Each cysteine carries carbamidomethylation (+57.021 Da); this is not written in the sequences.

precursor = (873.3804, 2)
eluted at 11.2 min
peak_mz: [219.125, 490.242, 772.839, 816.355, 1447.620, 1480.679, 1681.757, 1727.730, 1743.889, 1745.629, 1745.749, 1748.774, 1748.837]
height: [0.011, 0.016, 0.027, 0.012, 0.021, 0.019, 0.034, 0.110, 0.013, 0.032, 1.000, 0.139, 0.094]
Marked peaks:
y3 +EWR	490.242
y12	1447.620
y13^2+ +P	772.839
y14^2+ +S	816.355
y13-64	1480.679
prec	1745.749
Peptide: NSPHTAEM(+15.99)VSADEWR (confidence 90%)
Modified residues: oxidation on M8
Molecular formula: C72H108N22O27S
Calculated monoisotopic mass: 1744.7475 Da
Cleavages seen: 4 of 14
Protein match: Glycine dehydrogenase (decarboxylating) (gcvP, B2UNH4)
Taxon: Akkermansia muciniphila
Order taken from the database: H4-D12, E13-R15

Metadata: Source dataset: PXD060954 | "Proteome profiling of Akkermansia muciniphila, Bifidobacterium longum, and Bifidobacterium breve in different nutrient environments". Derived from Akkermansia muciniphila ATCC BAA-835. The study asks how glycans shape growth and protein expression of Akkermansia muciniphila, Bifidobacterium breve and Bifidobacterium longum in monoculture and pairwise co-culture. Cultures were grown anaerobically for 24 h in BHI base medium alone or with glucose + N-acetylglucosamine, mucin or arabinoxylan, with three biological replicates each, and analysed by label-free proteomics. The sample: strain: ATCC BAA-835; treatment: monoculture; medium: BHI base medium; material: cell pellet; time: 24 h. Enzyme used for proteolysis: trypsin. Data acquired on timsTOF Pro.